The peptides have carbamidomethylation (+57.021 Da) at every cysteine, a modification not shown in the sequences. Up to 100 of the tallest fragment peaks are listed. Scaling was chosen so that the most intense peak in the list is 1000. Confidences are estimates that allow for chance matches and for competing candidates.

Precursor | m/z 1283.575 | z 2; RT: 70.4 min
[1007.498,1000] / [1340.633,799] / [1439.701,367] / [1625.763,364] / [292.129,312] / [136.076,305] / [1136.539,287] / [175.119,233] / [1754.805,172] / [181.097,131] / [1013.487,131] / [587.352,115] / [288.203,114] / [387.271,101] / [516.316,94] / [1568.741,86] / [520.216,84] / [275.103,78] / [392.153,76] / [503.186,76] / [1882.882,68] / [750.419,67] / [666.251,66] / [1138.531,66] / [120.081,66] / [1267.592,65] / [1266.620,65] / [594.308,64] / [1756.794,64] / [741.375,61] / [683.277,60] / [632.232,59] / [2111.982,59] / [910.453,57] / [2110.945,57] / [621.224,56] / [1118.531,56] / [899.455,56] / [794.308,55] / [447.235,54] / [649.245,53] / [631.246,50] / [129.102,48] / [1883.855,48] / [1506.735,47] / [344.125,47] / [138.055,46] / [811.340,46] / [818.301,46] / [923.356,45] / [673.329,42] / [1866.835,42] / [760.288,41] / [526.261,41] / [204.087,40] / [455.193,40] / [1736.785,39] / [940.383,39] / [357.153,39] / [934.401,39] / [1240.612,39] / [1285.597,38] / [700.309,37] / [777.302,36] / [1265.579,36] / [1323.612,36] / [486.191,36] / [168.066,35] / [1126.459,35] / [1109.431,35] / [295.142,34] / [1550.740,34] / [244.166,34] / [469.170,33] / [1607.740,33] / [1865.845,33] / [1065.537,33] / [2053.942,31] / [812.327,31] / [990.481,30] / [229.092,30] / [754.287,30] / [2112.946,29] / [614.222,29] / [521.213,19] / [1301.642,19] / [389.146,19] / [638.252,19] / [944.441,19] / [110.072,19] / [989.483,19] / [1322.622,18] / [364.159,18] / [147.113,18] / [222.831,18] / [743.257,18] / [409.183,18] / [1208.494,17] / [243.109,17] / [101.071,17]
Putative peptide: YQYGGNQEGEVGFEPCYAEVLR as its M+1 isotope
Confidence: 90%
PTMs: only the fixed ones | Formula: C113H161N29O38S | Theoretical neutral mass: 2564.1278 Da | Order taken from the database: Y1-Q2, G5-N6, G12-F13
Peak annotations: y1+ = 175.12, y2+ = 288.20, y3+ = 387.27, y4+ = 516.32, y5+ = 587.35, y6+ = 750.42, y7+ = 910.45, y8+ = 1007.50, y9+ = 1136.54, y11+ = 1340.63, y12+ = 1439.70, y13+ = 1568.74, y14+ = 1625.76, y15+ = 1754.81, y16+ = 1882.88, y18+ = 2053.94, y19+ = 2110.95, b2+ = 292.13, b3+ = 455.19, b6+ = 683.28, b7+ = 811.34, b8+ = 940.38, b10+ = 1126.46, y8-H2O+ = 989.48, y8-NH3+ = 990.48, y9-H2O+ = 1118.53, y11-H2O+ = 1322.62, y11-NH3+ = 1323.61, y13-H2O+ = 1550.74, y14-H2O+ = 1607.74, y15-H2O+ = 1736.79, y16-NH3+ = 1865.85, b2-NH3+ = 275.10, b6-NH3+ = 666.25, b7-NH3+ = 794.31, b8-NH3+ = 923.36, b10-NH3+ = 1109.43, b11-NH3+ = 1208.49, int(GGN) = 229.09, int(NQ) = 243.11, int(GGNQ) = 357.15, imm(Q) = 101.07, imm(F) = 120.08, imm(Y) = 136.08, y16-NH3+ isotope = 1866.84

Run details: Sample organism: Homo sapiens. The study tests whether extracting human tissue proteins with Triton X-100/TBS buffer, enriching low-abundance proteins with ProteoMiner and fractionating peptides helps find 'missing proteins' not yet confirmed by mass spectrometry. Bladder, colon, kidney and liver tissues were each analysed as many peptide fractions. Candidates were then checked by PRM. Recorded for this sample: material: liver tissue; method: LC-MS/MS, Q Exactive HF. Proteins were digested with trypsin. Fragmentation mode: HCD.